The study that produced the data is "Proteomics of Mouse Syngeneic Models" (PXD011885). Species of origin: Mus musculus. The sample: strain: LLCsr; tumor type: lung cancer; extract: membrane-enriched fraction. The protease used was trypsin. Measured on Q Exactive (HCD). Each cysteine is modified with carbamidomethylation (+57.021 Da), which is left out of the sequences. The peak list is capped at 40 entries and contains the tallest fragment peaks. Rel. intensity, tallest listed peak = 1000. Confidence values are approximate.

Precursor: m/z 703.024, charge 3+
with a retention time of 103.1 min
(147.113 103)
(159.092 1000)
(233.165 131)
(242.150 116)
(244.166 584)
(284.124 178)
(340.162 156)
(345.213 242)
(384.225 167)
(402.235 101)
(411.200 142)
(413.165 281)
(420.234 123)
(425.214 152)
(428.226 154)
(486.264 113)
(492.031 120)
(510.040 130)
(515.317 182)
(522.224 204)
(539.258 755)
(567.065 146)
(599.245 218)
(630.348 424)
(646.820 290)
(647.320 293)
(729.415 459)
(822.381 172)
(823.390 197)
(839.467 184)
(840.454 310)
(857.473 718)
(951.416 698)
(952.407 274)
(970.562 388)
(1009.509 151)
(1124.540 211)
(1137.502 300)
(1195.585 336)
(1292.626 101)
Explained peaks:
mz,ion
147.113,y1 +K
244.166,y2 +P
345.213,y3 +T
402.235,y4 +G
515.317,y5 +L
630.348,y6 +D
729.415,y7 +V
857.473,y8 +Q
970.562,y9 +L
340.162,b3 +NPQ
411.200,b4 +A
539.258,b5 +Q
822.381,b8 +PGE
951.416,b9 +E
1137.502,b10 +W
384.225,y4-H2O
839.467,y8-H2O
840.454,y8-NH3
420.234,y8-H2O^2
242.150,internal-LQ
284.124,internal-PGE
413.165,internal-PGEE
425.214,internal-PQAQ
428.226,internal-WLQ
599.245,internal-PGEEW
159.092,imm. W
Hits:
1) NPQAQPGEEWLQVDLGTPK, very strong, 98%
PTMs: none | Formula: C93H143N25O31 | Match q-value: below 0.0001 | Protein: Neuropilin-2 (Nrp2, O35375) | Location: 478-496 | Neutral mass: 2106.050 Da | Order not shown by the fragments: N1-Q3, P6-E8
Likely also present: LPADTCLLEFAR, 2+, precursor 703.36. Ions: y8 1009.509, y9 1124.540, y10 1195.585, y11 1292.626